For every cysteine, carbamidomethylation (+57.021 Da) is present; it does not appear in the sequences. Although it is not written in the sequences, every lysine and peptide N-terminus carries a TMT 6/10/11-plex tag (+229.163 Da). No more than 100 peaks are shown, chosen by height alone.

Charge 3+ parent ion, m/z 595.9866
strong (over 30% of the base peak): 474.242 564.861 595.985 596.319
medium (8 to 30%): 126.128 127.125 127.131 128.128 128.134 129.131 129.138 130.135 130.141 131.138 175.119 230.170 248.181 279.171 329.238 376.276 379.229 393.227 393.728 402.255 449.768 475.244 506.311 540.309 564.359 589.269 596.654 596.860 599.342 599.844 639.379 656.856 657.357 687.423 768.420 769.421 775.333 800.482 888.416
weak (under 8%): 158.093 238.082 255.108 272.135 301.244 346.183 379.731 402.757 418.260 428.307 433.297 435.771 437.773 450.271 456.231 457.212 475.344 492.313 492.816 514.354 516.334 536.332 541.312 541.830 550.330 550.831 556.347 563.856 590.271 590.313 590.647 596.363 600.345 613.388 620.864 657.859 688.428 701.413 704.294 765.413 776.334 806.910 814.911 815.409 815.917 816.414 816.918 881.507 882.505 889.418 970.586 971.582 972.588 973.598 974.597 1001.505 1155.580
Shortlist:
#1 NGRVEIIAN[+0.9840]DQGNR	99%
Formula: C70[13C]4H125N24[15N]O26
Matched intensity: 63%
Bond coverage: 9 of 13
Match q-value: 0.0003
Protein: Endoplasmic reticulum chaperone BiP (HSPA5, P11021)
Protein's organism: Homo sapiens
Measured neutral mass: 1784.938 Da
Order taken from the database: N1-R3, V4-E5, G12-N13
Matched peaks: y1 175.119 | y3 346.183 | y4 474.242 | y5 589.269 | y6 704.294 | y7 775.333 | y8 888.416 | y9 1001.505 | b3^2+ 279.171 | b5^2+ 393.227 | b6^2+ 449.768 | b7^2+ 506.311 | b8^2+ 541.830 | b9^2+ 599.342 | b10^2+ 656.856 | y1-17 158.093 | y2-17 272.135 | y4-18 456.231 | y4-17 457.212 | b3-17 540.309 | b4-17 639.379 | b5-17 768.420 | b6-17 881.507 | prec-17^3+ 590.313 | prec^3+ 595.985 | whole tag 230.170 | reporter ion 126.128 | reporter ion 127.125 | reporter ion 127.131 | reporter ion 128.128 | reporter ion 128.134 | reporter ion 129.131 | reporter ion 129.138 | reporter ion 130.135 | reporter ion 130.141 | reporter ion 131.138 | b5^2+ isotope 393.728 | b6^2+ isotope 450.271 | y4 isotope 475.244 | b3-17 isotope 541.312 | y5 isotope 590.271 | prec-17^3+ isotope 590.647 | prec^3+ isotope 596.319 | prec^3+ 2nd isotope 596.654 | b9^2+ isotope 599.844 | b9^2+ 2nd isotope 600.345 | b10^2+ isotope 657.357 | b10^2+ 2nd isotope 657.859 | b5-17 isotope 769.421 | y7 isotope 776.334 | b6-17 isotope 882.505 | y8 isotope 889.418

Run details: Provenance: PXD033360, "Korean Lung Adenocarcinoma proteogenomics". Biological source: Homo sapiens. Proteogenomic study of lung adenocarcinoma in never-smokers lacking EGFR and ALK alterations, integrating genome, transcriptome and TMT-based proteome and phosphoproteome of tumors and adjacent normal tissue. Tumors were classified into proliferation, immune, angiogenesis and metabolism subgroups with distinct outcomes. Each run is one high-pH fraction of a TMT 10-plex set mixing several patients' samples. Recorded for this sample: material: lung tissue; clinical group: never-smoker lung adenocarcinoma without EGFR or ALK alteration; extract: tryptic peptides, high-pH reversed-phase fraction, global proteome; fraction: 20. Proteins were proteolysed with trypsin. Fragment spectra were generated by HCD and measured on Q Exactive.